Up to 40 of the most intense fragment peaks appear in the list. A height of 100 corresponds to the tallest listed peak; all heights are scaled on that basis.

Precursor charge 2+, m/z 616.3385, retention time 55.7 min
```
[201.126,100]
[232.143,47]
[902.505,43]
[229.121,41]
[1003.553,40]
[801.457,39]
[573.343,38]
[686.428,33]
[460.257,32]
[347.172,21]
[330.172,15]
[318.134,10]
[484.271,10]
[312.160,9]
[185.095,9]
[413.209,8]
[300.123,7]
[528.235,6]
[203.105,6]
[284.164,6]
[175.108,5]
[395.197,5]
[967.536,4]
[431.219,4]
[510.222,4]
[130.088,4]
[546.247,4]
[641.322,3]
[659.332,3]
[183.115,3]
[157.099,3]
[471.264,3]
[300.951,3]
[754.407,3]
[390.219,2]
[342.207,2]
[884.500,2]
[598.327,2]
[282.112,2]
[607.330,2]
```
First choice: DLTTDLLIN[Deamidated]GR
Conf.: firm
Elemental formula: C52H90N14O20 | Monoisotopic mass: 1230.6456 Da | Precursor mass error: +13.7 ppm | Backbone bonds with an ion: 8 of 10 | From protein: Large ribosomal subunit protein bL17 (rplQ, A0AB35FZM9) | Position in protein: 19-29 | Residues the ladder does not order: D1-L2, G10-R11
Labelled peaks:
```
[201.126,100] = a2
[232.143,47] = y2
[902.505,43] = y8
[229.121,41] = b2
[1003.553,40] = y9
[801.457,39] = y7
[573.343,38] = y5
[686.428,33] = y6
[460.257,32] = y4
[347.172,21] = y3
[330.172,15] = b3
[318.134,10] = internal TTD
[484.271,10] = ?
[312.160,9] = b3-H2O
[185.095,9] = internal TT-H2O
[413.209,8] = b4-H2O
[300.123,7] = internal TTD-H2O
[528.235,6] = b5-H2O
[203.105,6] = internal TT
[284.164,6] = ?
[175.108,5] = internal TT-CO
[395.197,5] = ?
[967.536,4] = ?
[431.219,4] = b4
[510.222,4] = ?
[130.088,4] = ?
[546.247,4] = b5
[641.322,3] = b6-H2O
[659.332,3] = b6
[183.115,3] = ?
[157.099,3] = ?
[471.264,3] = ?
[300.951,3] = ?
[754.407,3] = b7-H2O
[390.219,2] = ?
[342.207,2] = internal DLL
[884.500,2] = y8-H2O
[598.327,2] = ?
[282.112,2] = ?
[607.330,2] = p-H2O++
```

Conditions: Protein digestion was performed with trypsin. Run on Q Exactive HF-X, fragmented with HCD.